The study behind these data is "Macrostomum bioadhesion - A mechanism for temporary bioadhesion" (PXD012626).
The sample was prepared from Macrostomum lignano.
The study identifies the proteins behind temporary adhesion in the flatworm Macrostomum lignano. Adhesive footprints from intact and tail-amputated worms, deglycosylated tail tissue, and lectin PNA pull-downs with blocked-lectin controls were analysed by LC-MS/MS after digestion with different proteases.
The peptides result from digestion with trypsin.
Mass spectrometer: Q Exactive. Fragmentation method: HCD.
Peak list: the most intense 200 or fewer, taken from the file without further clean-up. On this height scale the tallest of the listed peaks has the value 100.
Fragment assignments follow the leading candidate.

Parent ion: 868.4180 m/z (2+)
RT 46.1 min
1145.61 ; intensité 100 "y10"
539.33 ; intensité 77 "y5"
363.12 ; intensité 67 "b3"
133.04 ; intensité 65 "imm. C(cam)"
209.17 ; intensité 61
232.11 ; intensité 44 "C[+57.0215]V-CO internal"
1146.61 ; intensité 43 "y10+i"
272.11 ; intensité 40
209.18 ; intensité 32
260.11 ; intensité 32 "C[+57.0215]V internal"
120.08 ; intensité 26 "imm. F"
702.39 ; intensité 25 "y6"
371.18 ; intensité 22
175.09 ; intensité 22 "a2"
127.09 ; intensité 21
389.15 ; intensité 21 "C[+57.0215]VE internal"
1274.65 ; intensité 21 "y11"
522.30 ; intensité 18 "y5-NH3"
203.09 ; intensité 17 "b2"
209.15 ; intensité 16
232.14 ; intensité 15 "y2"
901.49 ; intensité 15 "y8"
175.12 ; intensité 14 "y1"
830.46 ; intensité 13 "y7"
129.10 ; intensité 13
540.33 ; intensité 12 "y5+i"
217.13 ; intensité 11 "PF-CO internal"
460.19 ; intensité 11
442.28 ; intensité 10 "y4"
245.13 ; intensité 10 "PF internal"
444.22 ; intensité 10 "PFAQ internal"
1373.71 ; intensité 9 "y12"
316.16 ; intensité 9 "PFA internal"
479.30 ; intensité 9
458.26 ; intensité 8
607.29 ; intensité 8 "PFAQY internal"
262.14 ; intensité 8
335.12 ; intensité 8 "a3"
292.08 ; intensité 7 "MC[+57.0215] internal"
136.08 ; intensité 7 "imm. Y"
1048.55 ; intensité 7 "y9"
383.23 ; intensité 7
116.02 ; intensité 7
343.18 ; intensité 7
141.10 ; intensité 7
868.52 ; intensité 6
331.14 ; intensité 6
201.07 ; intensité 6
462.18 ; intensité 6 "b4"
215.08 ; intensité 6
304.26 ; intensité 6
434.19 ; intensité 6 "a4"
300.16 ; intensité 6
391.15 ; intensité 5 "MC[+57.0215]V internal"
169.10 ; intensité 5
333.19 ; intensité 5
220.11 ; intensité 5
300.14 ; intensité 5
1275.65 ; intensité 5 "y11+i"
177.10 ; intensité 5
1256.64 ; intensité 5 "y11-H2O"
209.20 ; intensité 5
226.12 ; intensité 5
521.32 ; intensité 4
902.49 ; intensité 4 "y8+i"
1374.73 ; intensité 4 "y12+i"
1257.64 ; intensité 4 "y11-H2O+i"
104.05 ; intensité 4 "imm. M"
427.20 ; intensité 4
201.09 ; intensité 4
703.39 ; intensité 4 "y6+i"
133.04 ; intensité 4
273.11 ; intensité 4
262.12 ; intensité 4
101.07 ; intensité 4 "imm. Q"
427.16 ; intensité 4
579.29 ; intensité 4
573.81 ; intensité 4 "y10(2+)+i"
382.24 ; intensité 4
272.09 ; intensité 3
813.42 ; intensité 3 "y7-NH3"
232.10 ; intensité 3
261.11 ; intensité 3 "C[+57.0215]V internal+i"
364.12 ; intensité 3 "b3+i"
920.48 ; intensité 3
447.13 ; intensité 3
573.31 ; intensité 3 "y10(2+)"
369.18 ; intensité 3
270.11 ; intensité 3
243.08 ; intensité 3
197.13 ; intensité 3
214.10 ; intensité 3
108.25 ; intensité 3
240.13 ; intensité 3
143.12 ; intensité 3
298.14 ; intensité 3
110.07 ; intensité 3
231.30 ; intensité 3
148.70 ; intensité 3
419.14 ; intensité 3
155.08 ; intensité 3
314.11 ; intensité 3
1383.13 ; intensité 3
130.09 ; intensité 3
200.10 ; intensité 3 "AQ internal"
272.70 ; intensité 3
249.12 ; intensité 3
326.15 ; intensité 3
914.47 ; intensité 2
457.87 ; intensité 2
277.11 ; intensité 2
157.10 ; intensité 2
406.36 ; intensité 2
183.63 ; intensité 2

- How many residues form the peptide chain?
  Length: 15 residues.

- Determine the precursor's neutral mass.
  From (m/z − 1.00728) × 2 we get 1734.821 Da.

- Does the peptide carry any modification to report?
  Yes, it bears carbamidomethylation on C3.

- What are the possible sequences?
  #1 AMC[+57.0215]VEPFAQYPPLGR | high, 99%

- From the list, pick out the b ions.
  b2, b3 and b4.

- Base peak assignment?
  The peak at m/z 1145.61 comes from y10, that is, the last 10 residues (PFAQYPPLGR), charge 1+.

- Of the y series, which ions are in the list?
  y1, y2, y4, y5, y6, y7, y8, y9, y10, y11 and y12.

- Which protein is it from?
  Elongation factor 1-alpha (A0A1I8GGZ6), residues 416 to 430 (shared; other genes: 5).